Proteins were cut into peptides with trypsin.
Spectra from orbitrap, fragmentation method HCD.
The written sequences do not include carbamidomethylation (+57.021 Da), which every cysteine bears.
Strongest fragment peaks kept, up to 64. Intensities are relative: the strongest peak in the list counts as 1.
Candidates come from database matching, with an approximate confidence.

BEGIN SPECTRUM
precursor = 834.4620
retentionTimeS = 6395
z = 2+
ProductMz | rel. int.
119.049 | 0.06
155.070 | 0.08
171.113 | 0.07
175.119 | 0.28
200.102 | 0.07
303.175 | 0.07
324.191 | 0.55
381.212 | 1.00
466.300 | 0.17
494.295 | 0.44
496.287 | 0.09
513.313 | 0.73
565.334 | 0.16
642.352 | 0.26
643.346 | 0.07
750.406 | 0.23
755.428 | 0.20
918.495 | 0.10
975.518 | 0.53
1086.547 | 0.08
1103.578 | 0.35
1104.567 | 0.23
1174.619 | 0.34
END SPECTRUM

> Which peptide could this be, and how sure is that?
(pyro)-QVLGLAQGYLEPLQR
Probability correct: 99%

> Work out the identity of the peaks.
y1+ = 175.12, y2+ = 303.18, y4+ = 513.31, y5+ = 642.35, y6+ = 755.43, y7+ = 918.50, y8+ = 975.52, y9+ = 1103.58, y10+ = 1174.62, b3+ = 324.19, b4+ = 381.21, b5+ = 494.30, b6+ = 565.33, b8+ = 750.41, y4-NH3+ = 496.29, y9-NH3+ = 1086.55, a5+ = 466.30, LG internal = 171.11, AQ internal = 200.10

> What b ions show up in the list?
b3, b4, b5, b6 and b8.